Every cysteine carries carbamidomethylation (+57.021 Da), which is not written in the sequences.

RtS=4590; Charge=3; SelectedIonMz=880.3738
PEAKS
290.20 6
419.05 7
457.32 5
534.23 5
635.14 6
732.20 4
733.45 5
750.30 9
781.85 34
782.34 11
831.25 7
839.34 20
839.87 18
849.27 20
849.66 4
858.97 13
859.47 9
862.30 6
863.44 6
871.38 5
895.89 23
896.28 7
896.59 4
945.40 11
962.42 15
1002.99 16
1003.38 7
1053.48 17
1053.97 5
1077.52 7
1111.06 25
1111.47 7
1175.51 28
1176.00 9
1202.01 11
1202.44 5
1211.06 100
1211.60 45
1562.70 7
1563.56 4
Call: AM(ox)AEDTDVIDGPNDEGEMFERPGK
Match confidence: strong
Other possibilities: none in contention
Molecular formula: C108H167N29O44S2 | Monoisotopic mass: 2638.1163 Da | Mass error: -6.3 ppm | Share of listed intensity explained: 69% | Protein: Cytochrome c domain-containing protein (AB1Y20_002227, A0AB34J8C5) | Position in protein: 108-131 | Organism: Prymnesium parvum | Order not fixed by the main ion series: A1-M2, G11-M18, F19-E20, R21-K24
What each peak is: b3 = 290.20 | b4 = 419.05 | y4 = 457.32 | b5 = 534.23 | b6 = 635.14 | b7-H2O = 732.20 | y6 = 733.45 | b7 = 750.30 | y14 2+ = 781.85 | b8-H2O = 831.25 | y15 2+ = 839.34 | b8 = 849.27 | y16 2+ = 895.89 | b9 = 962.42 | y18 2+ = 1002.99 | y19 2+ = 1053.48 | b10 = 1077.52 | y20 2+ = 1111.06 | y21 2+ = 1175.51 | y22-H2O 2+ = 1202.01 | y22 2+ = 1211.06 | y14 = 1562.70 | y14 M+1 = 1563.56

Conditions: Sampled organism(s): Prymnesium parvum. Sample details: strain: 12B1; material: lyophilized cell pellet; extract: tryptic peptides (urea/SDS lysate). The enzyme used for digestion was trypsin. The spectra come from Orbitrap Fusion, and fragmentation was by CID. The fragment scans are low resolution (about ±0.5 m/z).